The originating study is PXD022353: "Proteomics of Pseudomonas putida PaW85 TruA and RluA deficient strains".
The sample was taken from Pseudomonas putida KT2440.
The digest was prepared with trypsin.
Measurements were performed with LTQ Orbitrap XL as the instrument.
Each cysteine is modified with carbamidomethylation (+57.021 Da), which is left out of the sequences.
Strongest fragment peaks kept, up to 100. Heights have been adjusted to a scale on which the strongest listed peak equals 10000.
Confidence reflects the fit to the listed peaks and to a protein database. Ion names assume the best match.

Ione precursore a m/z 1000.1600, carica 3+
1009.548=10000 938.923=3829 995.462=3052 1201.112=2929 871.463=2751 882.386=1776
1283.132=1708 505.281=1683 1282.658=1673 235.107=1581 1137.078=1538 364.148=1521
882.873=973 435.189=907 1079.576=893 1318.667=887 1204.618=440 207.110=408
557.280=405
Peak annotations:
557.280 → y4
1009.548 → y8
505.281 → y8++
1079.576 → y19++
1137.078 → y20++ +N(deam)
1201.112 → y22++ +GA
1282.658 → y23++ +Y
235.107 → b2 +YA
364.148 → b3 +E
435.189 → b4 +A
882.386 → b17++
938.923 → b18++ +L
995.462 → b19++ +L
207.110 → a2
Peptide call: YAEAYGAN(deam)GHRVESAEGLLPLLEHCIK, probability 85% or other, probability 15%
PTMs: deamidation on N8
Theoretical neutral mass: 2997.4655 Da
Precursor mass error: -2.4 ppm
Bond coverage: 10 of 26
Species: Pseudomonas putida
Residues the ladder does not order: Y1-A2, G6-A7, G9-G17, P20-E23, H24-K27